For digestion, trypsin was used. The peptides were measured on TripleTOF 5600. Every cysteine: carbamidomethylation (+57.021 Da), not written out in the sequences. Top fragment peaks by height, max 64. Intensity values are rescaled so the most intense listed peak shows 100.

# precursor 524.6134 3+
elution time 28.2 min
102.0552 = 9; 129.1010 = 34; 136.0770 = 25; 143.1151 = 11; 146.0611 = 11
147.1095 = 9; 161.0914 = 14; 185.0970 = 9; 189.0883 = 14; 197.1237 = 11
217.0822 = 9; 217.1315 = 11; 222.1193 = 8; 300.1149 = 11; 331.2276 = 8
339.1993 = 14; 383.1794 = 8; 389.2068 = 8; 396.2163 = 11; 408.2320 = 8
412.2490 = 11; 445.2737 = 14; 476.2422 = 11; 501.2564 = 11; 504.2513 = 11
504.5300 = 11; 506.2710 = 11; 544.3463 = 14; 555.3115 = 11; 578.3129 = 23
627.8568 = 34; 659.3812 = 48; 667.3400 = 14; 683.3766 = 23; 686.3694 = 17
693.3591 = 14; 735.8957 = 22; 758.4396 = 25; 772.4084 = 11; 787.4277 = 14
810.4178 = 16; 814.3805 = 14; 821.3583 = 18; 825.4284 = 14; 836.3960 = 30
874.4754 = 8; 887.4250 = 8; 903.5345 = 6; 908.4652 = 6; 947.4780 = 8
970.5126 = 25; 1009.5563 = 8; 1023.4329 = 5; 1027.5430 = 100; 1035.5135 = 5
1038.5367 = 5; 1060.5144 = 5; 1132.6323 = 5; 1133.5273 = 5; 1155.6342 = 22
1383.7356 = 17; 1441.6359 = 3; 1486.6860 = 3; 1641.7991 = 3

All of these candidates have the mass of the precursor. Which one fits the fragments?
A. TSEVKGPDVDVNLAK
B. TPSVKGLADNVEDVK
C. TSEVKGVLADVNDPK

Option A: TSEVKGPDVDVNLAK.

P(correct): 99%
Ions assigned:
102.0552	immonium E
129.1010	y1-H2O
161.0914	a2
189.0883	b2
217.0822	SE internal
300.1149	b3-H2O
331.2276	y3
445.2737	y4
544.3463	y5
578.3129	y11 2+
627.8568	y12 2+
659.3812	y6
683.3766	y13-H2O 2+
735.8957	y14 2+
758.4396	y7
814.3805	b8
970.5126	y9
1027.5430	y10
1155.6342	y11
1383.7356	y13